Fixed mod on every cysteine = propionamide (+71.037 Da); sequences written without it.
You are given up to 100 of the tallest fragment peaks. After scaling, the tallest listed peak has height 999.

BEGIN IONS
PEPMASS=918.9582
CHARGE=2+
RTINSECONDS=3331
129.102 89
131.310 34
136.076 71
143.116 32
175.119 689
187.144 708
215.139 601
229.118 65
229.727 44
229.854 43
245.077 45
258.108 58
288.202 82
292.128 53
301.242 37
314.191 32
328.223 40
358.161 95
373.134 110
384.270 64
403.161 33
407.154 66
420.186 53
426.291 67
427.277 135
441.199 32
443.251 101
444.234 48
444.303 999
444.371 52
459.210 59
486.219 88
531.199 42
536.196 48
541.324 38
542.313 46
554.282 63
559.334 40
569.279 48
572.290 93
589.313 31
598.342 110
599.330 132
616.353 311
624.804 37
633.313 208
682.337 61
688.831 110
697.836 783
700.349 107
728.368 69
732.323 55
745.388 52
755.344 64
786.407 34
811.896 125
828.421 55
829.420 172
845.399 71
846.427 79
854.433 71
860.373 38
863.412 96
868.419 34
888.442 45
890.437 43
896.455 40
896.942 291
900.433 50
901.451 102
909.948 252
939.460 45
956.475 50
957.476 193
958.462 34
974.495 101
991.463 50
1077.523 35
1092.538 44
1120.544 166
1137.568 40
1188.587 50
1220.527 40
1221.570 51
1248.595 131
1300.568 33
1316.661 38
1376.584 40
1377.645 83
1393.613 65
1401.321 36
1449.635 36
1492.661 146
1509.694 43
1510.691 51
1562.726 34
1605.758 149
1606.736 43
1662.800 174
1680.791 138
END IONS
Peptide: TIIDEQYQTEGDLRR [99%]
PTMs: none | Elemental formula: C77H125N23O29 | Explained intensity: 81% | Cleavages seen: 13 of 14
Fragment ions: 175.119 = y1; 444.303 = y3; 559.334 = y4; 616.353 = y5; 745.388 = y6; 846.427 = y7; 974.495 = y8; 1137.568 = y9; 569.279 = y9 2+; 633.313 = y10 2+; 697.836 = y11 2+; 1509.694 = y12; 755.344 = y12 2+; 811.896 = y13 2+; 868.419 = y14 2+; 215.139 = b2; 328.223 = b3; 443.251 = b4; 572.290 = b5; 700.349 = b6; 863.412 = b7; 991.463 = b8; 1092.538 = b9; 1221.570 = b10; 1393.613 = b12; 1662.800 = b14; 314.191 = y2-NH3; 426.291 = y3-H2O; 427.277 = y3-NH3; 541.324 = y4-H2O; 542.313 = y4-NH3; 598.342 = y5-H2O; 599.330 = y5-NH3; 728.368 = y6-NH3; 828.421 = y7-H2O; 829.420 = y7-NH3; 956.475 = y8-H2O; 957.476 = y8-NH3; 1120.544 = y9-NH3; 1248.595 = y10-NH3; 624.804 = y10-NH3 2+; 1377.645 = y11-NH3; 688.831 = y11-H2O 2+; 1492.661 = y12-NH3; 1605.758 = y13-NH3; 554.282 = b5-H2O; 682.337 = b6-H2O; 845.399 = b7-H2O; 1376.584 = b12-NH3; 187.144 = a2; 909.948 = precursor-H2O 2+; 229.118 = internal ID; 245.077 = internal DE; 258.108 = internal EQ; 292.128 = internal QY; 358.161 = internal IDE; 373.134 = internal DEQ; 420.186 = internal QYQ; 486.219 = internal IDEQ; 536.196 = internal DEQY; 136.076 = imm Y; 1510.691 = y12 isotope

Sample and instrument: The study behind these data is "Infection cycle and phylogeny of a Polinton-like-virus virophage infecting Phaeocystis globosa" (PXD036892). Experimental condition: method: Q Exactive HF. Digestion enzyme: trypsin. How were the ions fragmented? By HCD.